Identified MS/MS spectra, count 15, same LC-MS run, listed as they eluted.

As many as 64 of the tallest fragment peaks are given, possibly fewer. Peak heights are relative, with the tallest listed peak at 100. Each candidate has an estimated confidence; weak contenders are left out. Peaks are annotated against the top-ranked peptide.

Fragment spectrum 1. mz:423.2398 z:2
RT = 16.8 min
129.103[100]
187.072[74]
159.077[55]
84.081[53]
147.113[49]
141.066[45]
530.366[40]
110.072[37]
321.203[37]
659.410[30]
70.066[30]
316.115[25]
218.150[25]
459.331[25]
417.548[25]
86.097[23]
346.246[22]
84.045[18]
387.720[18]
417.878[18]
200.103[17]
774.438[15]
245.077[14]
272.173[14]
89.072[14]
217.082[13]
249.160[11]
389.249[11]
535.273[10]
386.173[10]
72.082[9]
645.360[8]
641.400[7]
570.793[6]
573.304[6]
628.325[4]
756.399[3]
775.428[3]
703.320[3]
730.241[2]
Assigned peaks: 147.11: y1 +K, 218.15: y2 +A, 346.25: y3 +K, 459.33: y4 +L, 530.37: y5 +A, 659.41: y6 +E, 774.44: y7 +D, 387.72: y7²⁺, 187.07: b2 +AD, 316.12: b3 +E, 129.10: y1-H2O, 641.40: y6-H2O, 321.20: y6-H2O²⁺, 159.08: a2, 217.08: int(DE-CO), 245.08: int(DE), 84.05: imm E-H2O, 84.08: imm K-NH3, 86.10: imm L/I
Likeliest peptide: ADEALKAK
ID confidence: 99%
Share of listed intensity explained: 69%

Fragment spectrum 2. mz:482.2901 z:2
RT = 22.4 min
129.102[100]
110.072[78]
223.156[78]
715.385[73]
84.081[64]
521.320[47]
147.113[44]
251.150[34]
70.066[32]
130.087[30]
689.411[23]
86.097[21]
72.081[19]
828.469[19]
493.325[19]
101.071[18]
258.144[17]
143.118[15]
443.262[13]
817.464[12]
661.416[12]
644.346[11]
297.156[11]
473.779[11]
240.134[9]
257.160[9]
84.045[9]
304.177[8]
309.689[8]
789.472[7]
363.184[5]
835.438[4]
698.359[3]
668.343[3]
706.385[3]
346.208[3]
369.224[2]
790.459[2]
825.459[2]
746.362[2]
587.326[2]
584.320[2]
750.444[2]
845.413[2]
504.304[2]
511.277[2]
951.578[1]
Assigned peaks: 147.11: y1 +K, 346.21: y3 +AQ, 443.26: y4 +P, 750.44: y7 +PPL, 521.32: b5, 309.69: b6²⁺ +P, 689.41: b7 +A, 817.46: b8 +Q, 129.10: y1-H2O, 130.09: y1-NH3, 257.16: y2-H2O, 258.14: y2-NH3, 493.33: a5, 661.42: a7, 789.47: a8, 473.78: prec-NH3²⁺, 297.16: int(PAQ), 70.07: imm P, 84.05: imm Q-NH3, 84.08: imm K-NH3, 86.10: imm L/I, 101.07: imm Q
Likeliest peptide: RGPPLPAQK
ID confidence: 99%
Share of listed intensity explained: 57%

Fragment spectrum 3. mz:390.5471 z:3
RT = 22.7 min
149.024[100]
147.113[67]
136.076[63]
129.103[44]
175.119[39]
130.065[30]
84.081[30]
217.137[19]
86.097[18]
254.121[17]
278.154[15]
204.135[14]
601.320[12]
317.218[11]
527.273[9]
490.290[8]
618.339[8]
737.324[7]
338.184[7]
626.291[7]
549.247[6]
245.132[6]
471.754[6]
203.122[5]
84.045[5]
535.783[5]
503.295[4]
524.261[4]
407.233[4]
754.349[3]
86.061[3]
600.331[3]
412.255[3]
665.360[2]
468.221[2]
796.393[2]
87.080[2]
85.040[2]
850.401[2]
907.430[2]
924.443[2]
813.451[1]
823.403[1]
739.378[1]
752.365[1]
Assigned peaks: 147.11: y1 +K, 204.14: y2 +G, 317.22: y3 +L, 813.45: y8, 407.23: y8²⁺, 471.75: y9²⁺ +E, 535.78: y10²⁺ +Q, 129.10: y1-H2O, 527.27: y10-NH3²⁺, 84.05: imm E-H2O, 84.08: imm K-NH3, 86.10: imm L/I
Likeliest peptide: VQEARPGDLGK
ID confidence: 99%
Share of listed intensity explained: 36%

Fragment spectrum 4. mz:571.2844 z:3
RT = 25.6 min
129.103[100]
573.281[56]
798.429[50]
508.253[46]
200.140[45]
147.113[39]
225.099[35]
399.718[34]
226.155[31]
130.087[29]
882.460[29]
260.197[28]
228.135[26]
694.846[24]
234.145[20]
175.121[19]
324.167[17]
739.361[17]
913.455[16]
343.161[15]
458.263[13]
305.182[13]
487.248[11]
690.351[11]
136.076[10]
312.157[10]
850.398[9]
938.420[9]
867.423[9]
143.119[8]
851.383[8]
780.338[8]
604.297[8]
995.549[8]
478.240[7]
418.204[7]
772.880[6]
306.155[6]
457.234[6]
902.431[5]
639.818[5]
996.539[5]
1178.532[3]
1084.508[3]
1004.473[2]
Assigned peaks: 147.11: y1 +K, 234.15: y2 +S, 305.18: y3 +A, 739.36: y7, 867.42: y8 +Q, 1004.47: y9 +H, 694.85: y13²⁺, 225.10: b2 +HS, 324.17: b3 +V, 487.25: b9²⁺, 604.30: b11²⁺ +YA, 639.82: b12²⁺ +A, 129.10: y1-H2O, 130.09: y1-NH3, 850.40: y8-NH3, 306.16: b3-H2O, 478.24: b9-H2O²⁺, 343.16: int(AAEA), 136.08: imm Y
Likeliest peptide: HSVPLSSHQYAAEASK
ID confidence: 99%
Share of listed intensity explained: 43%

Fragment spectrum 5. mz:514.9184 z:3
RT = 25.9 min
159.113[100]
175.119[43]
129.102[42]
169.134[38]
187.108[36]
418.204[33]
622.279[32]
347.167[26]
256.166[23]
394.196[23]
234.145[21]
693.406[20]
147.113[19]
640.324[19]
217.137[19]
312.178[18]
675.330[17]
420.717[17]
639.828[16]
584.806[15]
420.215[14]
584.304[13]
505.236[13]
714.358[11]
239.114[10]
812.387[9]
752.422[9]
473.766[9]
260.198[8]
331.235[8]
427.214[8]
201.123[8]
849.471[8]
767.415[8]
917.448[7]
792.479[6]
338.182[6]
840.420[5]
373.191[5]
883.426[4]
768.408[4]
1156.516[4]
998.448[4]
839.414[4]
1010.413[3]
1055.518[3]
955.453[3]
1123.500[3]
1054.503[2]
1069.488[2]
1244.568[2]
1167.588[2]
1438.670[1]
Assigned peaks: 147.11: y1 +K, 234.15: y2 +S, 675.33: y7, 812.39: y8 +H, 883.43: y9 +A, 998.45: y10 +D, 1069.49: y11 +A, 1156.52: y12 +S, 622.28: y13²⁺ +S, 187.11: b2 +SV, 129.10: y1-H2O, 1438.67: y15-NH3, 159.11: a2
Likeliest peptide: SVISSADAHGGPTESK
ID confidence: 99%
Share of listed intensity explained: 37%

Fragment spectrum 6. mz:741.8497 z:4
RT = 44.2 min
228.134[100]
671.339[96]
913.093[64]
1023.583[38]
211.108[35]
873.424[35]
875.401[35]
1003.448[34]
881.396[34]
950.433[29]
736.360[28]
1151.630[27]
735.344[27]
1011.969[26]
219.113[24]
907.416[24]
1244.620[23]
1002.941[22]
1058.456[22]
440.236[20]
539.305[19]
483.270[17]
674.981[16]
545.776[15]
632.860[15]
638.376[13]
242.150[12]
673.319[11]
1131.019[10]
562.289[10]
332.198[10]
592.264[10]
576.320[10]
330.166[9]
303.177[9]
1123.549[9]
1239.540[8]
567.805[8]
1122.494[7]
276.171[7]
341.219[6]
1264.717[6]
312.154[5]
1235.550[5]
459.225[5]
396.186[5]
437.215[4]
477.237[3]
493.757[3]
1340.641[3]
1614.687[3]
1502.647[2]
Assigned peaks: 736.36: y7, 873.42: y8 +H, 437.22: y8²⁺, 493.76: y9²⁺ +L, 1123.55: y10 +H, 562.29: y10²⁺, 881.40: y16²⁺, 1002.94: y18²⁺ +NE, 1131.02: y20²⁺ +KQ, 875.40: y23³⁺ +DTF, 913.09: y24³⁺ +I, 228.13: b2 +VQ, 341.22: b3 +I, 1058.46: y19-NH3²⁺, 1122.49: y20-NH3²⁺, 211.11: b2-NH3, 242.15: int(QI), 276.17: int(FK), 312.15: int(IDT-H2O), 330.17: int(IDT), 477.24: int(IDTF), 1003.45: y18²⁺ M+1
Likeliest peptide: VQIDTFKQNESGDYSEHLHSASCQIK
ID confidence: 90%
Share of listed intensity explained: 49%

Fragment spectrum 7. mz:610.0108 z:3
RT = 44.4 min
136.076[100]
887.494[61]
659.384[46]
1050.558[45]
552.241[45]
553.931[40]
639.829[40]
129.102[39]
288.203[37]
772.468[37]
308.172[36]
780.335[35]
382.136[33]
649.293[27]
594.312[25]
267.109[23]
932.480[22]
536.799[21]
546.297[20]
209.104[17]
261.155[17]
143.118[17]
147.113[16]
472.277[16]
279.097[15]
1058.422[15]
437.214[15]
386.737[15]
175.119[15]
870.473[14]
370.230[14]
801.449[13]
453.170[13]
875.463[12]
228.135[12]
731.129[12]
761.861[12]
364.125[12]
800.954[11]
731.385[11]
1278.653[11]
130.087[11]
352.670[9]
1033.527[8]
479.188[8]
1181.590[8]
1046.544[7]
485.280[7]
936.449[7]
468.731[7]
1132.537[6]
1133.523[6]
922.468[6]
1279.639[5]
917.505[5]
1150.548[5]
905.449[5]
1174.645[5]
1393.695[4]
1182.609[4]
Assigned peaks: 147.11: y1 +K, 917.51: y8, 1046.54: y9 +E, 1174.65: y10 +K, 800.95: y14²⁺, 228.14: b2 +VQ, 129.10: y1-H2O, 130.09: y1-NH3, 801.45: y14²⁺ M+1
Likeliest peptide: VQEAILKELGSEEVRK
ID confidence: 90%
Share of listed intensity explained: 10%
Apparently also in the isolation window: VAHEDPMYDIIRENK/3 at m/z 610.63, with 261.16: y2, 308.17: b3, 437.21: b4, 546.30: y4, 552.24: b5, 649.29: b6, 659.38: y5, 772.47: y6, 780.34: b7, 887.49: y7, 1050.56: y8, 1058.42: b9, 1278.65: y10

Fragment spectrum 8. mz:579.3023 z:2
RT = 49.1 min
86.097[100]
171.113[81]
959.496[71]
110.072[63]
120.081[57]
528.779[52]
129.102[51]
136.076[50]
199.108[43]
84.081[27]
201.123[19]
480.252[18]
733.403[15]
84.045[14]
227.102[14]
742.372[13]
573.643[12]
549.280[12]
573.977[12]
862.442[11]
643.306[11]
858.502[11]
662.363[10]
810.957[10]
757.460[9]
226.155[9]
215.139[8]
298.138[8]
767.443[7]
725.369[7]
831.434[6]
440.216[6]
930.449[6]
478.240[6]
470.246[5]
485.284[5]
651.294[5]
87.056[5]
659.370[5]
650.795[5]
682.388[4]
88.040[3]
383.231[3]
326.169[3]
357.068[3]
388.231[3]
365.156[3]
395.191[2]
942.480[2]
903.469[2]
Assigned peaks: 365.16: y3 +CSR, 478.24: y4 +L, 549.28: y5 +A, 662.36: y6 +I, 733.40: y7 +A, 862.44: y8 +E, 959.50: y9 +P, 480.25: y9²⁺, 528.78: y10²⁺ +P, 199.11: b2 +TP, 942.48: y9-NH3, 171.11: a2, 227.10: int(PE), 298.14: int(PEA), 395.19: int(PPEA), 84.05: imm E-H2O, 86.10: imm L/I
Likeliest peptide: TPPEAIALCSR
ID confidence: 99%
Share of listed intensity explained: 51%

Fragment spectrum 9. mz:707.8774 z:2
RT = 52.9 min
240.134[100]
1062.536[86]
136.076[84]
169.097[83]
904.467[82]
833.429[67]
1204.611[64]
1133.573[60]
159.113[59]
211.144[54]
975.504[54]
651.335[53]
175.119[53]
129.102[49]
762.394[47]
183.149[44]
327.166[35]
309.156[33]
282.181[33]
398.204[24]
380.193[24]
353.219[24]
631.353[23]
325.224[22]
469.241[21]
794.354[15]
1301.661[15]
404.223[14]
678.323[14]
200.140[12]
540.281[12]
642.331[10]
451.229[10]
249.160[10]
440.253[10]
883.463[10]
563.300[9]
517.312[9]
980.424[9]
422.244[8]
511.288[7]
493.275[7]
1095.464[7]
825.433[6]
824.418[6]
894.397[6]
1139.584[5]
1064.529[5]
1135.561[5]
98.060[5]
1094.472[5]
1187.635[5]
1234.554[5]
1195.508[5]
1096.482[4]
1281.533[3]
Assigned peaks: 175.12: y1 +R, 404.22: y4 +ASA, 517.31: y5 +L, 631.35: y6 +N, 762.39: y7 +M, 833.43: y8 +A, 904.47: y9 +A, 975.50: y10 +A, 1062.54: y11 +S, 1133.57: y12 +A, 1204.61: y13 +A, 1301.66: y14 +P, 651.34: y14²⁺, 211.14: b2 +IP, 282.18: b3 +A, 353.22: b4 +A, 440.25: b5 +S, 511.29: b6 +A, 642.33: y14-H2O²⁺, 422.24: b5-H2O, 493.28: b6-H2O, 183.15: a2, 325.22: a4, 169.10: int(PA), 240.13: int(PAA), 327.17: int(PAAS), 398.20: int(PAASA), 469.24: int(PAASAA)
Likeliest peptide: IPAASAAAMNLASAR
ID confidence: 99%
Share of listed intensity explained: 72%

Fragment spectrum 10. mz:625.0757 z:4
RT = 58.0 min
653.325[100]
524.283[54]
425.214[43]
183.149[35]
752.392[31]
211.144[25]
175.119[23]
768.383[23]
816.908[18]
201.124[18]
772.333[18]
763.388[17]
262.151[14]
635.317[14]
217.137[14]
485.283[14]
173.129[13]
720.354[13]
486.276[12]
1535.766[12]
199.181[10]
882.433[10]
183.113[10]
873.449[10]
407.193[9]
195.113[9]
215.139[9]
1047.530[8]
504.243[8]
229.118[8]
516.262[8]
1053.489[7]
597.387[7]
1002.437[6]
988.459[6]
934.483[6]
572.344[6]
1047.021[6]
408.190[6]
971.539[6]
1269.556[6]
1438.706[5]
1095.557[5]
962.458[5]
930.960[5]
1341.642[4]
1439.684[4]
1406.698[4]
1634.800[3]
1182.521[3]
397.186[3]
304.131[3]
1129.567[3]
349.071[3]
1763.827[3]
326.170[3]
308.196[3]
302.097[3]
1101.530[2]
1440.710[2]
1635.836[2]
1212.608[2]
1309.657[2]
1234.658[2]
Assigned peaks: 175.12: y1 +R, 262.15: y2 +S, 425.21: y3 +Y, 524.28: y4 +V, 653.33: y5 +E, 752.39: y6 +V, 1053.49: y9 +GDE, 1182.52: y10 +E, 1269.56: y11 +S, 1047.02: y18²⁺, 1095.56: y19²⁺ +P, 211.14: b2 +LP, 308.20: b3 +P, 873.45: b16²⁺, 408.19: y3-NH3, 635.32: y5-H2O, 183.15: a2, 173.13: int(IS-CO), 183.11: int(IS-H2O), 195.11: int(PP), 201.12: int(IS), 229.12: int(DI), 302.10: int(EGD), 326.17: int(PDI), 407.19: int(PPPD), 504.24: int(PPPPD), 1047.53: y18²⁺ M+1
Likeliest peptide: LPPPPDIKKEISEGDEVEVYSR
ID confidence: 99%
Share of listed intensity explained: 64%

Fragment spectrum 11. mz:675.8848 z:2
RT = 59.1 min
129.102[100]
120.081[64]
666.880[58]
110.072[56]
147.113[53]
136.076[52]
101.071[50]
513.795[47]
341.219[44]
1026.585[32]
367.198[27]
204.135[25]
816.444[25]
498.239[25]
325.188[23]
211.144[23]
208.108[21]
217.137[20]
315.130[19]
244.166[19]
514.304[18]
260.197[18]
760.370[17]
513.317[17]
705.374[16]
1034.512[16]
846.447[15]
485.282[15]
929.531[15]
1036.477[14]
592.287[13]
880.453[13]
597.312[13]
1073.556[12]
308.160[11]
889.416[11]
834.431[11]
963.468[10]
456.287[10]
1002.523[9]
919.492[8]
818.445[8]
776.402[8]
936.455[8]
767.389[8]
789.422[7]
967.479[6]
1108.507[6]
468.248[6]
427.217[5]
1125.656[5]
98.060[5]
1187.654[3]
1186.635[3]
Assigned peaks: 147.11: y1 +K, 260.20: y2 +L, 816.44: y7, 929.53: y8 +L, 1026.59: y9 +P, 513.80: y9²⁺, 1125.66: y10 +V, 325.19: b3 +QPV, 129.10: y1-H2O, 208.11: b2-H2O, 308.16: b3-NH3, 1002.52: b9-H2O, 1073.56: b10-H2O, 101.07: a1, 666.88: prec-H2O²⁺, 468.25: int(PLEQ)
Likeliest peptide: QPVPLEQVEALK
ID confidence: 99%
Share of listed intensity explained: 42%

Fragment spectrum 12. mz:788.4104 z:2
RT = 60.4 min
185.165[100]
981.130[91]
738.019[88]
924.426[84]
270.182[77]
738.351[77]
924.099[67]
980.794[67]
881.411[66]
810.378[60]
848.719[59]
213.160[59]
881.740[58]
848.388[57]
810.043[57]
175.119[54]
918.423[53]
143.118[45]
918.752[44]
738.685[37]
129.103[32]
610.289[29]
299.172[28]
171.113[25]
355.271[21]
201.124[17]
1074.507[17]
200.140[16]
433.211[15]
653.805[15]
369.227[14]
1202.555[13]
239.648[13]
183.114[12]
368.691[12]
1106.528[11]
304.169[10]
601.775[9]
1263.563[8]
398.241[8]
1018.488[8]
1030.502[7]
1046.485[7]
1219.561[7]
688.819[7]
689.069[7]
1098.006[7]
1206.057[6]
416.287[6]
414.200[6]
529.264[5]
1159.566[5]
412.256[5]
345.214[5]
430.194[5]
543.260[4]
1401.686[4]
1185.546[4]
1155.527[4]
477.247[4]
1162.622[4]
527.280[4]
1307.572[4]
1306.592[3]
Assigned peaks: 175.12: y1 +R, 1162.62: y9, 414.20: b3 +REQ, 543.26: b4 +E, 918.42: b7 +FDL, 1046.49: b8 +Q, 1159.57: b9 +L, 1401.69: b11 +LE, 1018.49: a8
Likeliest peptide: REQEFDLQLLER
ID confidence: 90%
Share of listed intensity explained: 8%

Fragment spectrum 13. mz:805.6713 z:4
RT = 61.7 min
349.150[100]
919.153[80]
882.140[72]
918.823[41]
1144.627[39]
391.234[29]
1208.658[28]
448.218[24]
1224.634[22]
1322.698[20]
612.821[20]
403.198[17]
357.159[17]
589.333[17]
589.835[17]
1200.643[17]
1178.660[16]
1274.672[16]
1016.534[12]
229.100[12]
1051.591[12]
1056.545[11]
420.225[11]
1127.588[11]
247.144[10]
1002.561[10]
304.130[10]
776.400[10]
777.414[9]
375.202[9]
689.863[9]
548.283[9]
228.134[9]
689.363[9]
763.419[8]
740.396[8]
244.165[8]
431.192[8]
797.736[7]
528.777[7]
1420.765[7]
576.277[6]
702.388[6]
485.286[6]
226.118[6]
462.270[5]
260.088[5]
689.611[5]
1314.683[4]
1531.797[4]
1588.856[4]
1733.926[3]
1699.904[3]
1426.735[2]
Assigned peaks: 391.23: y3 +PFK, 589.33: y5 +PT, 1056.55: y9, 528.78: y9²⁺, 1127.59: y10 +A, 1224.63: y11 +P, 612.82: y11²⁺, 1426.74: y13 +TT, 1733.93: y16 +PPL, 1051.59: y19²⁺ +VIR, 1144.63: y21²⁺ +GE, 763.42: y21³⁺, 1208.66: y22²⁺ +Q, 1322.70: y24²⁺ +PM, 882.14: y24³⁺, 349.15: b3 +SNF, 448.22: b4 +V, 576.28: b5 +Q, 431.19: b4-NH3, 420.23: a4, 548.28: a5, 226.12: int(QP), 228.13: int(VQ), 229.10: int(PM), 247.14: int(FV), 357.16: int(QPM), 375.20: int(FVQ)
Likeliest peptide: SNFVQPMQGEVIRPPLTTPAHTTQPTPFK
ID confidence: 90%
Share of listed intensity explained: 60%

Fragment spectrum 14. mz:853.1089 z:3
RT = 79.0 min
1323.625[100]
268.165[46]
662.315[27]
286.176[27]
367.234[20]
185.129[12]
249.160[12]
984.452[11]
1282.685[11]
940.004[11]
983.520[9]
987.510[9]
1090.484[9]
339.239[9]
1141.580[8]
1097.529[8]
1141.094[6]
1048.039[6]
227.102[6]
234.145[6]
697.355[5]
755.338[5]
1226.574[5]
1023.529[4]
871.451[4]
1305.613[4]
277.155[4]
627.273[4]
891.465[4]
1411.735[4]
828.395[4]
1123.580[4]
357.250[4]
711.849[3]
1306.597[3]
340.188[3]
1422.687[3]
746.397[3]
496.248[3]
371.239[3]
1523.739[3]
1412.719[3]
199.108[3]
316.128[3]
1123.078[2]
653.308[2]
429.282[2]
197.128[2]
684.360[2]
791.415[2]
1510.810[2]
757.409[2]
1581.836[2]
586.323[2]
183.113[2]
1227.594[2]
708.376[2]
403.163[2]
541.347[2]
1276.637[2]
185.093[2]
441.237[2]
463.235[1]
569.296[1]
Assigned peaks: 371.24: y3 +PVR, 541.35: y5 +GI, 757.41: y7 +SE, 871.45: y8 +N, 1282.69: y11 +PWK, 1411.74: y12 +E, 1510.81: y13 +V, 1581.84: y14 +A, 791.42: y14²⁺, 891.47: y16²⁺ +SL, 940.00: y17²⁺ +P, 983.52: y18²⁺ +S, 1048.04: y19²⁺ +E, 1141.09: y20²⁺ +W, 277.16: b2 +YL, 463.24: b3 +W, 697.36: y12-H2O²⁺, 249.16: a2
Likeliest peptide: YLWESPSLAVEPWKNSEGIPVR
ID confidence: 99%
Share of listed intensity explained: 19%

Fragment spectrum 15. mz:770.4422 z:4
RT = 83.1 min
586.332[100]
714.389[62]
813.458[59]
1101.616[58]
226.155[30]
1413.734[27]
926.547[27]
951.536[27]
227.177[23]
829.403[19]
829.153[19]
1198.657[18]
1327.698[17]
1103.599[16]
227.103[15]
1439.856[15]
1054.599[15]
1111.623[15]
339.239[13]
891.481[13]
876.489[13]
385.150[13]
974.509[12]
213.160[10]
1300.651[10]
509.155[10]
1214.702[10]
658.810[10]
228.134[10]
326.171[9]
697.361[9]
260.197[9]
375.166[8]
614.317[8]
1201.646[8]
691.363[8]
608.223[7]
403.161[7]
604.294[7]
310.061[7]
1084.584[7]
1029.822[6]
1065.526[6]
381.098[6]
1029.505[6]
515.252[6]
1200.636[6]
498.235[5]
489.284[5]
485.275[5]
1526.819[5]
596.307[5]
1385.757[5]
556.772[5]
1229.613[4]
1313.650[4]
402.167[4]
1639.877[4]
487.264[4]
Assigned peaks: 260.20: y2 +LK, 691.36: y6, 891.48: y8 +SL, 1101.62: y10 +PI, 1214.70: y11 +L, 1439.86: y13 +PK, 951.54: y27³⁺, 227.18: b2 +IL, 1198.66: b11, 1526.82: b15, 1084.58: y10-NH3, 697.36: b7-H2O, 339.24: int(LPK)
Likeliest peptide: ILSATNDLDRVSAVALPKLPISLTNTDLK
ID confidence: 90%
Share of listed intensity explained: 25%

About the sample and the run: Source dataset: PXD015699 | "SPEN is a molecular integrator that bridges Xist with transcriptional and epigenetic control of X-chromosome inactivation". The sample was taken from Mus musculus. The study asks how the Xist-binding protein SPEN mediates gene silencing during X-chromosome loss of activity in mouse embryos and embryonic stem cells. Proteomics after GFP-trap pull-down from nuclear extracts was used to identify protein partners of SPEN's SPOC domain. Sample conditions: material: nuclear extract; extract: GFP-trap immunoprecipitate. Cleavage enzyme: trypsin. Fragmentation was carried out by HCD, with Q Exactive HF-X as the instrument.